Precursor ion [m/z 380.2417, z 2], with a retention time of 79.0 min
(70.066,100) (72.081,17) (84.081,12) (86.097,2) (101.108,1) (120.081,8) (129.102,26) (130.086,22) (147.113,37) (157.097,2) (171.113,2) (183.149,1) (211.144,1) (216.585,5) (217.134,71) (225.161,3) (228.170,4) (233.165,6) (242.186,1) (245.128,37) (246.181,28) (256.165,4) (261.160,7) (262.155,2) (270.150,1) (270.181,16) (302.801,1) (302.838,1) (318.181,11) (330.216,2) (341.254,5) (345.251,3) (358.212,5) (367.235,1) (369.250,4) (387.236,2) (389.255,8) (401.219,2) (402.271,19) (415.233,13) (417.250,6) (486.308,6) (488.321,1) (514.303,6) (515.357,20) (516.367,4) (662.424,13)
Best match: PFIGVVK [0.99]
Modified residues: none; Monoisotopic mass: 758.4691 Da; Precursor mass error: -0.3 ppm; Matched intensity: 93%; Backbone bonds with an ion: 6 of 6; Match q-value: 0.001; Protein's organism: Mus musculus; Specificity: one end was not made by the enzyme; Residues the ladder does not order: none
Annotated peaks: 70.07 imm P; 217.13 a2; 147.11 y1; 245.13 b2; 246.18 y2; 129.10 y1-H2O; 130.09 y1-NH3; 515.36 y5; 402.27 y4; 72.08 imm V; 270.18 int(IGV); 662.42 y6; 415.23 b4; 84.08 imm K-NH3; 318.18 int(FIG); 120.08 imm F; 261.16 int(FI); 417.25 int(FIGV); 514.30 b5; 233.17 int(FI-CO); 486.31 a5; 358.21 b3; 228.17 y2-H2O; 256.17 int(GVV); 369.25 int(IGVV); 345.25 y3; 86.10 imm L/I; 157.10 int(GV); 387.24 a4; 330.22 a3; 171.11 int(IG); 101.11 imm K

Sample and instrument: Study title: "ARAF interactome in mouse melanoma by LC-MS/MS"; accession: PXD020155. The sample is from Mus musculus. Conditions of this sample: strain: NRAS-mutated mouse melanoma cells; material: cultured melanoma cells; medium: HAM F-12 with 10% fetal bovine serum; extract: anti-ARAF immunoprecipitation, on-bead tryptic digest. The protease used was trypsin. The instrument was Q Exactive HF-X, and the fragmentation method was HCD.